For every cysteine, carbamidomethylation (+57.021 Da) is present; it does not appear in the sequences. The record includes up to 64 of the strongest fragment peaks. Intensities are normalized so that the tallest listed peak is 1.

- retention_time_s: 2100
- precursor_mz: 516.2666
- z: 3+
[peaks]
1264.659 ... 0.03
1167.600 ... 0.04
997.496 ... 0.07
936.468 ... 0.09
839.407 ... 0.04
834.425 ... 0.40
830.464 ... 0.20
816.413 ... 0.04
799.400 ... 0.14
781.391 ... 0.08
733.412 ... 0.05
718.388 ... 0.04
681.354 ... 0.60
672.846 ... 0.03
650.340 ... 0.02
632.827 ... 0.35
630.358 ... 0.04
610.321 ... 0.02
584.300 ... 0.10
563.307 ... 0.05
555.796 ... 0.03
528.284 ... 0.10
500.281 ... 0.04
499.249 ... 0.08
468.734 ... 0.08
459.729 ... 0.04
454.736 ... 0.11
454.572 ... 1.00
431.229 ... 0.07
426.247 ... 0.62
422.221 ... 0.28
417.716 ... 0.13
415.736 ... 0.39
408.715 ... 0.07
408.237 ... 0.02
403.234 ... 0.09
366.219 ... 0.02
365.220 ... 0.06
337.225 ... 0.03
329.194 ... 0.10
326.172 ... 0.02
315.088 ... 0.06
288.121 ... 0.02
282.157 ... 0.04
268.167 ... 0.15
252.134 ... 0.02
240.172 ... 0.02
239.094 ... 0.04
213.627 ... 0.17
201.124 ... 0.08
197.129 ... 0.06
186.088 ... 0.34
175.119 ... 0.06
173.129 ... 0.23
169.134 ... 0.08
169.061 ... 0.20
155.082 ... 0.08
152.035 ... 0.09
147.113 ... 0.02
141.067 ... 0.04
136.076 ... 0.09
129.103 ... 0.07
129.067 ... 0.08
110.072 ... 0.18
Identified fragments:
110.07	imm H
136.08	imm Y
155.08	internal PG
169.06	b2-NH3+
175.12	y1+
186.09	b2+
213.63	y4++
252.13	internal PPG
268.17	internal PGL
282.16	y5++
329.19	y3+
365.22	internal PPGL
408.24	y4-H2O+
408.72	y8-H2O++
417.72	y8++
422.22	y12+++
426.25	y4+
431.23	internal PGLY
454.57	y13+++
499.25	y9++
528.28	internal PPGLY
555.80	y10++
563.31	y5+
584.30	y11++
632.83	y12++
650.34	y6+
672.85	y13-NH3++
681.35	y13++
816.41	y8-H2O+
834.43	y8+
997.50	y9+
1167.60	y11+
1264.66	y12+
Match: GQPPGLYPSSHPPGR
Confidence: near certain
Modified residues: none
Molecular formula: C69H103N21O20
Calculated monoisotopic mass: 1545.7688 Da
Precursor mass error: +5.9 ppm
Matched intensity: 70%
Bonds covered: 11 of 14
Protein match: Voltage-dependent L-type calcium channel subunit beta-1 (CACNB1, Q02641)
Position in protein: 473-487
Organism: Homo sapiens

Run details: The analysed material came from Homo sapiens. Fragmentation used: HCD.